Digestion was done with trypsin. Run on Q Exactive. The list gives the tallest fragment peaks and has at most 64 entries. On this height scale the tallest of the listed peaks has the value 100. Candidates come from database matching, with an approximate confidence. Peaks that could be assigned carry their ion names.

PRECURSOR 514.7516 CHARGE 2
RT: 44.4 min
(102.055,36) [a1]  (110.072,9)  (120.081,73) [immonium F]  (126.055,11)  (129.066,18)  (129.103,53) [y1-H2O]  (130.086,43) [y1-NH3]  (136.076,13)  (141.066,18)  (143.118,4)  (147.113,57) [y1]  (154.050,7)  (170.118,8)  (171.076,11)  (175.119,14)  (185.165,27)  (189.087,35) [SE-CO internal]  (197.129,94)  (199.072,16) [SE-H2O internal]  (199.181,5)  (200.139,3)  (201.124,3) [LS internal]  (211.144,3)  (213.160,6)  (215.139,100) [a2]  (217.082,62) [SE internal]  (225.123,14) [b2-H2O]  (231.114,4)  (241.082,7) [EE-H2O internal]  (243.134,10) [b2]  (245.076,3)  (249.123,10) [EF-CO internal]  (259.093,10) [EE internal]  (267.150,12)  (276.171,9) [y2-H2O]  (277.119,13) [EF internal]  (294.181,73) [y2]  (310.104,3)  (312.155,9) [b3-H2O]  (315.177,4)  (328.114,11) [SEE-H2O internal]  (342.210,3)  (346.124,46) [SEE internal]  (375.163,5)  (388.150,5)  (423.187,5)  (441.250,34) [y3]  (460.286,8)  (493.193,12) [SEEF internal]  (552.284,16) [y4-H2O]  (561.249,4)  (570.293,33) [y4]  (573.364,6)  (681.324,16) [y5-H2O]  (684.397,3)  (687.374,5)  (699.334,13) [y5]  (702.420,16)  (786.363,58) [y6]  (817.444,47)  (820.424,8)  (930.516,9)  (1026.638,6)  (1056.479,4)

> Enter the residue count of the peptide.
8 residues in total.

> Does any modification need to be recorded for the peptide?
None.

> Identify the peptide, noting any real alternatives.
ELSEEFFK, probability 0.99